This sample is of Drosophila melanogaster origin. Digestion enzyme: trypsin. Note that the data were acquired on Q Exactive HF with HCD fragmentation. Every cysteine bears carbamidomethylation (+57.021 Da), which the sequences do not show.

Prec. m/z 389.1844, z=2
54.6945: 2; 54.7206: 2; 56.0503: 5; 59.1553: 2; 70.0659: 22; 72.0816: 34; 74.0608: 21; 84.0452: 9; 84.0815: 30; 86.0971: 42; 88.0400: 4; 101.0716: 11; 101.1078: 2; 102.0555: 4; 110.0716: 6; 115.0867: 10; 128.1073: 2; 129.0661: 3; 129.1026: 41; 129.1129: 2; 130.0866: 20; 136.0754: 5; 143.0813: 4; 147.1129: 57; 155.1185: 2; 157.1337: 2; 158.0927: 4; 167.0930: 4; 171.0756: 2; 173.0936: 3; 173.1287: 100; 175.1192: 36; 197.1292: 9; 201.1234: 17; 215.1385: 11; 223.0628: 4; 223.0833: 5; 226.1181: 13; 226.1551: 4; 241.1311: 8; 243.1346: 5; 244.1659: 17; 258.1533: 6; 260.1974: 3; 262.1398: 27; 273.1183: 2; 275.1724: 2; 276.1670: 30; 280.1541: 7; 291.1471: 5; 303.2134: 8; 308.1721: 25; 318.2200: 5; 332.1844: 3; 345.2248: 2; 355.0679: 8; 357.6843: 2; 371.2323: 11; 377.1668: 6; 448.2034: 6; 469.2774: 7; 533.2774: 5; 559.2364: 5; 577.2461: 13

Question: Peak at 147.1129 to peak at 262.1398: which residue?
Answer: Observed 115.0269, residue mass 115.0269, matched to aspartate (D).

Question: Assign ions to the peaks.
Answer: 72.0816: Imm-V, 74.0608: a1, 84.0452: Imm-E-H2O, 84.0815: Imm-K-NH3, 88.0400: Imm-D, 101.1078: Imm-K, 102.0555: Imm-E, 129.1026: y1-H2O, 130.0866: y1-NH3, 147.1129: y1, 173.1287: a2, 201.1234: b2, 262.1398: y2, 377.1668: y3, 448.2034: y4, 559.2364: y5-H2O, 577.2461: y5

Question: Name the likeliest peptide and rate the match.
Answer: {"TVEADDK": "high"}

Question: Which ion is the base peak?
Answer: Ion a2 is the peak at m/z 173.1287: the first 2 residues (TV), charge 1+, minus CO.